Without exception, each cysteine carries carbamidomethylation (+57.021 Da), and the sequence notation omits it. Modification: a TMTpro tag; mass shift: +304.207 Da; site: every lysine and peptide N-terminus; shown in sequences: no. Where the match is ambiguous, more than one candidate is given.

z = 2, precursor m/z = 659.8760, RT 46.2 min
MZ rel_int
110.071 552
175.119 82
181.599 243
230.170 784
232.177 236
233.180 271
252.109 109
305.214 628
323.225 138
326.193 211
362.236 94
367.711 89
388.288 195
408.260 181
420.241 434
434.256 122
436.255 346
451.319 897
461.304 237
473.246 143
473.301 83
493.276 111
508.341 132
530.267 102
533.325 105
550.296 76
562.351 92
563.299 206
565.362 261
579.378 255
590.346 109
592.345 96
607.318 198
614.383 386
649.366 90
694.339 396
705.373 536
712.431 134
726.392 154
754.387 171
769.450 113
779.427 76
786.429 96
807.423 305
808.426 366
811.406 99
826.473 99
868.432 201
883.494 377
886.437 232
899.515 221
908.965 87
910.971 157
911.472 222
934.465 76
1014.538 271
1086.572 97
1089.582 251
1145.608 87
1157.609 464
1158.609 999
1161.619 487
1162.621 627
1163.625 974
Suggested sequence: MGGGFGGK
Reliability: confident
Formula: C46[13C]14H97N11[15N]4O15S
Calculated mass: 1317.7360 Da
Explained intensity: 25%
Bonds covered: 7 of 7
Protein: Xanthine dehydrogenase/oxidase (Xdh, Q00519)
Neutral mass: 1317.737 Da
Order not shown by the fragments: none
Labelled peaks: y1 at 451.32, y2 at 508.34, y3 at 565.36, y4 at 712.43, y5 at 769.45, y6 at 826.47, y7 at 883.49, b1 at 436.26, b2 at 493.28, b3 at 550.30, b4 at 607.32, b5 at 754.39, b6 at 811.41, b7 at 868.43, a1 at 408.26, a5 at 726.39, cleaved tag at 305.21

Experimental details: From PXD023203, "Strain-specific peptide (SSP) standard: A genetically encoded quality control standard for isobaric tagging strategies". The biological material was derived from Mus musculus. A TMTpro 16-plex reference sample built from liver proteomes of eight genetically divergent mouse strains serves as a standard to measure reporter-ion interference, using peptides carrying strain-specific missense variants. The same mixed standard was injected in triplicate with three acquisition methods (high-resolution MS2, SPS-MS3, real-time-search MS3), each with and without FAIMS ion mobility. Proteins were digested with trypsin. Precursors were fragmented using HCD; instrument: Orbitrap Eclipse.